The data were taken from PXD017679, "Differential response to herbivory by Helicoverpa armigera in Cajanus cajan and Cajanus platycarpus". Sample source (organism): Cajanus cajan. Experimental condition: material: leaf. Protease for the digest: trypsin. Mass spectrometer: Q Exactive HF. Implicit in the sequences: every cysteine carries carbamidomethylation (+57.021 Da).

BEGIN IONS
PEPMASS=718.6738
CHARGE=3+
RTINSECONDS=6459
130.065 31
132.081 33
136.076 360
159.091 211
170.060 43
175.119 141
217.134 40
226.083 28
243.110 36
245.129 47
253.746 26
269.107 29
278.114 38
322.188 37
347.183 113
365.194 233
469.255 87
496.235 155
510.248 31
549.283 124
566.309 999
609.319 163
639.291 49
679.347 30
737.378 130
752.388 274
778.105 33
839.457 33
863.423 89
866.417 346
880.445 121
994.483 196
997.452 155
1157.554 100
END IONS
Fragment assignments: 175.119 y1, 322.188 y2, 469.255 y3, 566.309 y4, 752.388 y5, 880.445 y6, 994.483 y7, 1157.554 y8, 365.194 b3, 496.235 b4, 609.319 b5, 737.378 b6, 866.417 b7, 997.452 b8, 549.283 y4-NH3, 863.423 y6-NH3, 347.183 b3-H2O, 217.134 int. PF-CO, 243.110 int. NQ, 245.129 int. PF, 269.107 int. HM, 278.114 int. YN, 510.248 int. HMLQ, 136.076 immonium Y, 159.091 immonium W
Best match: NIHMLQEMYNQWPFFR (very high)
PTMs: none; Calculated mass: 2152.9975 Da; Share of listed intensity explained: 93%; Backbone bonds with an ion: 13 of 15; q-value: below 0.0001; Protein: phosphoenolpyruvate carboxylase (KK1_014855, A0A151SX88); Location: 804-819; Species: Cajanus cajan